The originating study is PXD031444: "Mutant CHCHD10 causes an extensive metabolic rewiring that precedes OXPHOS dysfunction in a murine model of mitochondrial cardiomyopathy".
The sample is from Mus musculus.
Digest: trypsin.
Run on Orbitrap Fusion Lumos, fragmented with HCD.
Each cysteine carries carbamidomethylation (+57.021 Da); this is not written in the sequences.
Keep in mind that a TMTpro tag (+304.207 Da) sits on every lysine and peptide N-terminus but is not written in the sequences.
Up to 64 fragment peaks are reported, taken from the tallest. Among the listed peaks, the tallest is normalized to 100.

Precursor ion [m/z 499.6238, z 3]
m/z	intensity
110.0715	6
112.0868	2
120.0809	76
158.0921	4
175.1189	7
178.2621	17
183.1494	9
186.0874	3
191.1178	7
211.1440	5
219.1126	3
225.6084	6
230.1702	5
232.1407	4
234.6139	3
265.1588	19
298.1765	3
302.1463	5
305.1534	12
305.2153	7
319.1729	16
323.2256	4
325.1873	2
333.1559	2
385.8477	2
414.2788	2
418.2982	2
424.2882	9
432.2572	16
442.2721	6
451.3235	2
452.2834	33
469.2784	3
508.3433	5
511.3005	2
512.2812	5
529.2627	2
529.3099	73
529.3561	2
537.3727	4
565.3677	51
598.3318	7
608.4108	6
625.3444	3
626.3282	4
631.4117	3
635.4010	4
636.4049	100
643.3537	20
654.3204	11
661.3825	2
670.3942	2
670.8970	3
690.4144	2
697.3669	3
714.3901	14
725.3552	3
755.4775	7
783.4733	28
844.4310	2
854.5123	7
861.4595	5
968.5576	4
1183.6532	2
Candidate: FLAFANPLSGR
Match confidence: very high
Mods: only the fixed ones | Molecular formula: C64[13C]7H110N16[15N]2O17 | Monoisotopic mass: 1495.8472 Da | Mass error: +1.6 ppm | Intensity explained: 83% | Organism: Mus musculus | Observed mass: 1495.850 Da | Stretches of unproven order: none
Fragment matches: 636.4049 [b3], 120.0809 [imm F], 529.3099 [y5], 565.3677 [b2], 452.2834 [b1], 783.4733 [b4], 643.3537 [y6], 265.1588 [y5++], 432.2572 [y4], 319.1729 [y3], 714.3901 [y7], 183.1494 [internal PL-CO], 424.2882 [a1], 191.1178 [internal AF-CO], 854.5123 [b5], 175.1189 [y1], 305.2153 [intact tag], 755.4775 [a4], 608.4108 [a3], 512.2812 [y5-NH3], 861.4595 [y8], 211.1440 [internal PL], 302.1463 [y3-NH3], 158.0921 [y1-NH3], 537.3727 [a2], 232.1407 [y2], 626.3282 [y6-NH3], 968.5576 [b6], 186.0874 [internal AN], 219.1126 [internal AF], 625.3444 [y6-H2O], 298.1765 [internal PLS], 697.3669 [y7-NH3], 511.3005 [y5-H2O], 844.4310 [y8-NH3], 333.1559 [internal FAN], 325.1873 [internal NPL], 112.0868 [imm R-NH3]